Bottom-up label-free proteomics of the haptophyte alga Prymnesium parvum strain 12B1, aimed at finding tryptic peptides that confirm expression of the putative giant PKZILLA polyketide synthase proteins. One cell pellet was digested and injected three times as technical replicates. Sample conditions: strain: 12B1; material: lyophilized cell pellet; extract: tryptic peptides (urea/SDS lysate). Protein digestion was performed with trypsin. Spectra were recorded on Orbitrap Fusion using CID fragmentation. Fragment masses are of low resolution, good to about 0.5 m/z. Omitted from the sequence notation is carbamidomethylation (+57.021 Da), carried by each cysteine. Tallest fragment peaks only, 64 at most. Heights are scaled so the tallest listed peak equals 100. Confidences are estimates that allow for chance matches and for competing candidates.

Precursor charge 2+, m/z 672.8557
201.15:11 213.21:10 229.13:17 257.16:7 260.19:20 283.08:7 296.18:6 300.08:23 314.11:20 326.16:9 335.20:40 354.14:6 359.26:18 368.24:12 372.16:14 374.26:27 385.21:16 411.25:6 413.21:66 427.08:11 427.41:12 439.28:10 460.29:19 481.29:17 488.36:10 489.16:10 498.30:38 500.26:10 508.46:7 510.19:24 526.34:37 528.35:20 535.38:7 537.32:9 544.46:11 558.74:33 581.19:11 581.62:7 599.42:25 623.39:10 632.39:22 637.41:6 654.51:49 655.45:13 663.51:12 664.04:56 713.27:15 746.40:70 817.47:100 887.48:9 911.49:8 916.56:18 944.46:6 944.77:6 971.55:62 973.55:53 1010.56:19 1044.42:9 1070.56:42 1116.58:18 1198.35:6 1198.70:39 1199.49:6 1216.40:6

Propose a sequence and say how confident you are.
AASAAGVANPTVSTK [0.99]

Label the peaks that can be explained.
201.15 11 unassigned
213.21 10 unassigned
229.13 17 unassigned
257.16 7 unassigned
260.19 20 unassigned
283.08 7 b4-H2O
296.18 6 unassigned
300.08 23 unassigned
314.11 20 unassigned
326.16 9 unassigned
335.20 40 y3
354.14 6 b5-H2O
359.26 18 unassigned
368.24 12 unassigned
372.16 14 b5
374.26 27 unassigned
385.21 16 unassigned
411.25 6 b6-H2O
413.21 66 unassigned
427.08 11 unassigned
427.41 12 unassigned
439.28 10 unassigned
460.29 19 unassigned
481.29 17 unassigned
488.36 10 unassigned
489.16 10 unassigned
498.30 38 unassigned
500.26 10 unassigned
508.46 7 unassigned
510.19 24 unassigned
526.34 37 unassigned
528.35 20 b7
535.38 7 y5
537.32 9 unassigned
544.46 11 unassigned
558.74 33 y12++
581.19 11 unassigned
581.62 7 unassigned
599.42 25 b8
623.39 10 unassigned
632.39 22 y6
637.41 6 y14++
654.51 49 unassigned
655.45 13 unassigned
663.51 12 unassigned
664.04 56 precursor-H2O++
713.27 15 b9
746.40 70 y7
817.47 100 y8
887.48 9 unassigned
911.49 8 b11
916.56 18 y9
944.46 6 unassigned
944.77 6 unassigned
971.55 62 unassigned
973.55 53 y10
1010.56 19 b12
1044.42 9 unassigned
1070.56 42 unassigned
1116.58 18 unassigned
1198.35 6 unassigned
1198.70 39 b14
1199.49 6 unassigned
1216.40 6 unassigned

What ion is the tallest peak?
The peak at m/z 817.47 is y8: the last 8 residues (ANPTVSTK), charge 1+.

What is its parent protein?
Uncharacterized protein (AB1Y20_011260, A0AB34IPK7), residues 58 to 72.

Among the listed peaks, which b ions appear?
b5, b7, b8, b9, b11, b12 and b14.

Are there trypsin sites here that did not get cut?
None were missed.